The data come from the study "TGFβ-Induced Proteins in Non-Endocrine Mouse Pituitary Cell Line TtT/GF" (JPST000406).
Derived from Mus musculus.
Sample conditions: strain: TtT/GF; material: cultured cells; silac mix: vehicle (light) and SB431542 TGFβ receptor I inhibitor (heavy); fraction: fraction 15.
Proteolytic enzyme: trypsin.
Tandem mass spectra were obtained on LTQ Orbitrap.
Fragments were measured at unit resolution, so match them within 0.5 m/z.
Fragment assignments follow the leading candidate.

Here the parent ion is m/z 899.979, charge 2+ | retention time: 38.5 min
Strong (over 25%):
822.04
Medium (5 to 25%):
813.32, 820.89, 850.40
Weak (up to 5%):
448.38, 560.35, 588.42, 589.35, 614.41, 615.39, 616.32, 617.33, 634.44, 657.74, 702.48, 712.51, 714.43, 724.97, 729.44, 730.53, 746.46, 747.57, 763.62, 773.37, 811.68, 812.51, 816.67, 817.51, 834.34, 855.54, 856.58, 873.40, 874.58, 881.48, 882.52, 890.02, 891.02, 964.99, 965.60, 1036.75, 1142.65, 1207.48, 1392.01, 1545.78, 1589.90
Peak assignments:
811.68	y9+
965.60	y11+
1545.78	y18+
822.04	y19++
850.40	y20++
834.34	b10+
1142.65	b14+
873.40	b11-H2O+
874.58	b11-NH3+
891.02	p-H2O++
812.51	y9+ isotope
Possible sequences:
  VGPPGPSGNAGPPGPPGPVGK(+6), 99%
Bonds covered: 6 of 20; Protein: Collagen alpha-1(I) chain (Col1a1, P11087); Species: Mus musculus; Measured neutral mass: 1797.943 Da; Residues whose order the peaks leave open: P4-A10, G11-P12, P13-G14, P15-K21